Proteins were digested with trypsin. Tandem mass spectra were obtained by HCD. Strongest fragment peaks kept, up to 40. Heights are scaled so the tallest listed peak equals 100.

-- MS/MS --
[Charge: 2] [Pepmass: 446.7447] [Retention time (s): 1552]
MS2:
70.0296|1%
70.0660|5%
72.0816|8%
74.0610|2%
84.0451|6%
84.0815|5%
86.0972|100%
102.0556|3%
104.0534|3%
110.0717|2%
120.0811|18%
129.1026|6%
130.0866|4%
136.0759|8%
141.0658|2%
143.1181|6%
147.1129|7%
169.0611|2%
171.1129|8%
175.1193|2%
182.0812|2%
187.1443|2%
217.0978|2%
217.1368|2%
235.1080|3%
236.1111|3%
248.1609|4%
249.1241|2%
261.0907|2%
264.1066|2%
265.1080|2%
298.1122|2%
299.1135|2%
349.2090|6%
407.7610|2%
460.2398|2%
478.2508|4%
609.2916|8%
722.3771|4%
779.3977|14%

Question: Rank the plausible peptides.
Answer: LGLMETTK
Assignment confidence: 0.99

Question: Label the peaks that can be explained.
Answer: {"y1": 147.1129, "y2": 248.1609, "y3": 349.2090, "y4": 478.2508, "y5": 609.2916, "y6": 722.3771, "y7": 779.3977, "b2": 171.1129, "y1-H2O": 129.1026, "y1-NH3": 130.0866, "y4-H2O": 460.2398, "a2": 143.1181, "int. ME": 261.0907, "imm T": 74.0610, "imm E-H2O": 84.0451, "imm K-NH3": 84.0815, "imm L/I": 86.0972, "imm E": 102.0556, "imm M": 104.0534}